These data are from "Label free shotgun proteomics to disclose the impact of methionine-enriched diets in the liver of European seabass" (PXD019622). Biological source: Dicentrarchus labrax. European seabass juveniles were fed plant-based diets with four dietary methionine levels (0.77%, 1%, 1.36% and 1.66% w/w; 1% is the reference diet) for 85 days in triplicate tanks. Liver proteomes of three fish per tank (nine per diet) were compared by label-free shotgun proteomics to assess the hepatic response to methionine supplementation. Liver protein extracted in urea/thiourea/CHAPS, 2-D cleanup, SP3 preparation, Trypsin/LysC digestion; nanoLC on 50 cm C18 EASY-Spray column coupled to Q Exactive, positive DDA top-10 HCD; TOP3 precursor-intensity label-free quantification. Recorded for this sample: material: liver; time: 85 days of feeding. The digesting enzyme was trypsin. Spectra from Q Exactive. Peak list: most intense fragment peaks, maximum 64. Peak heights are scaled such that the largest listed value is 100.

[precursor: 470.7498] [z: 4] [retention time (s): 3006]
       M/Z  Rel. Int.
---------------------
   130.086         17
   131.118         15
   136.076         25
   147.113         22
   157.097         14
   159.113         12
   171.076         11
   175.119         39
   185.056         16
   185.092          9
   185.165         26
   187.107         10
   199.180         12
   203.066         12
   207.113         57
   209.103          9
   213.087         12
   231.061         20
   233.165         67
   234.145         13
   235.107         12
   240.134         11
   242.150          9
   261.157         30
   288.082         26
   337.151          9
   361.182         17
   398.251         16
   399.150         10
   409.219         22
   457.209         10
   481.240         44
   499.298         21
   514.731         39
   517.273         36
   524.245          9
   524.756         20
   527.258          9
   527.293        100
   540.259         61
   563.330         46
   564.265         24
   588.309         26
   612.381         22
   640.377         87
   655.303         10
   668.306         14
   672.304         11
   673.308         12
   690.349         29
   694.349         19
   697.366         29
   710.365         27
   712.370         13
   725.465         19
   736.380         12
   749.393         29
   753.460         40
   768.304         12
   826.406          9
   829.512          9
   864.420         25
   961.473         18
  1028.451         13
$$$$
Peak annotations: 147.113 -> y1 | 261.157 -> y2 | 527.258 -> y4 | 1028.451 -> y9 | 514.731 -> y9++ | 564.265 -> y10++ | 398.251 -> b4 | 527.293 -> b5 | 640.377 -> b6 | 753.460 -> b7 | 130.086 -> y1-NH3 | 672.304 -> y5-H2O | 337.151 -> y5-NH3++ | 499.298 -> a5 | 612.381 -> a6 | 725.465 -> a7 | 242.150 -> int GLA | 136.076 -> immonium Y
Best hit: RGLAELLVGGSHYHENK [firm]
Mods: none
Chemical formula: C82H130N26O25
Error: +0.0 ppm
Explained intensity: 35%
Bond coverage: 8 of 16
Source protein: VWFA domain-containing protein (col6a1, A0A8P4GLQ6)
Location: 131-147
Taxon: Dicentrarchus labrax
Measured neutral mass: 1878.970 Da
Residues the ladder does not order: R1-A4, G9-Y13, H14-E15
Probable second peptide in the scan: FLVSPDGEPYKR, 3+, precursor 469.91. Ions: 175.119 -> y1 | 563.330 -> y4 | 749.393 -> y6 | 864.420 -> y7 | 961.473 -> y8